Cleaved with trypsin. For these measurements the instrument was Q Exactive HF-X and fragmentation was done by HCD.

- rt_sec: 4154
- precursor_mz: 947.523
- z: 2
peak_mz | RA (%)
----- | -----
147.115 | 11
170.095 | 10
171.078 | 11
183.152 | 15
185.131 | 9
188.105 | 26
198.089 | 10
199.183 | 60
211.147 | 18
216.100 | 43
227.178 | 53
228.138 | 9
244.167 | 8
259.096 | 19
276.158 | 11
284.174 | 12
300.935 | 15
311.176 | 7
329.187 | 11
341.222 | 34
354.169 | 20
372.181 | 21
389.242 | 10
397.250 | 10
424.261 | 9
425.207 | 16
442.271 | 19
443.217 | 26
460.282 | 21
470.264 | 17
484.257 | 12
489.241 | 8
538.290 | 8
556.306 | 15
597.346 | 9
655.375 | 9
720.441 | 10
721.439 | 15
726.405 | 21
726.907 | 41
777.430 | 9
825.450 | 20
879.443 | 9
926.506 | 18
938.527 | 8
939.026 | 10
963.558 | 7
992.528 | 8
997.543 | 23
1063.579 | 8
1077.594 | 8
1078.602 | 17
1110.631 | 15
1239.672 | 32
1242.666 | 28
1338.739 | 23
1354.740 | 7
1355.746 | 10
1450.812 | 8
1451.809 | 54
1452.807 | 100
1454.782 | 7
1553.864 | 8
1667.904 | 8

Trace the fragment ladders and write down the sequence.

The precursor ion at m/z 947.523 carries charge 2+, so its neutral mass is 1893.031 Da.

y-ion ladder, read starting at the C-terminus, from H2O plus a proton (19.018):
y1 147.115: +128.097 = K
y2 284.174: +137.059 = H
y4 484.257: +200.083 = tentatively A + E, order unknown
y5 597.346: +113.089 = L/I
y 926.506: +329.160 = an unassigned stretch
y 997.543: +71.037 = A
y 1110.631: +113.088 = L/I
y 1239.672: +129.041 = E
y 1338.739: +99.067 = V
y 1451.809: +113.070 = L/I
Last y ion to whole peptide (MH+): 442.23 = an unassigned stretch

b ions: N-terminus first, starting mass one proton (1.007):
b2 259.096: +258.089 = maybe E + E
b3 372.181: +113.085 = L/I
b4 443.217: +71.036 = A
b5 556.306: +113.089 = L/I
b6 655.375: +99.069 = V

Combined: (258.089 Da)LALVELA(329.160 Da)L(200.083 Da)HK. These steps give only the mass of each gap. I and L are not distinguished.

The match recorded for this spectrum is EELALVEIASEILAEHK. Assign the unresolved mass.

EE weighs 258.085, for the gap of 258.089.
SEI weighs 329.159, for the gap of 329.160.
AE weighs 200.080, for the gap of 200.083.
The whole peptide comes to 1893.010 Da, against 1893.031 measured.

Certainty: confident, 99%
Ions assigned:
| m/z | ion |
|---|---|
| 1451.809 | y13 |
| 1239.672 | y11 |
| 443.217 | b4 |
| 997.543 | y9 |
| 1338.739 | y12 |
| 372.181 | b3 |
| 354.169 | b3-H2O |
| 259.096 | b2 |
| 926.506 | y8 |
| 425.207 | b4-H2O |
| 556.306 | b5 |
| 1110.631 | y10 |
| 484.257 | y4 |
| 284.174 | y2 |
| 147.115 | y1 |
| 939.026 | prec-H2O(2+) iso1 |
| 655.375 | b6 |
| 597.346 | y5 |
| 538.290 | b5-H2O |
| 938.527 | prec-H2O(2+) |
Probable co-eluting peptide: LLNTPLYDEIFIALEK/2 at m/z 946.54, with b2 227.178, y2 276.158, b3 341.222, y3 389.242, b4 442.271, y4 460.282, y6 720.441, y9 1077.594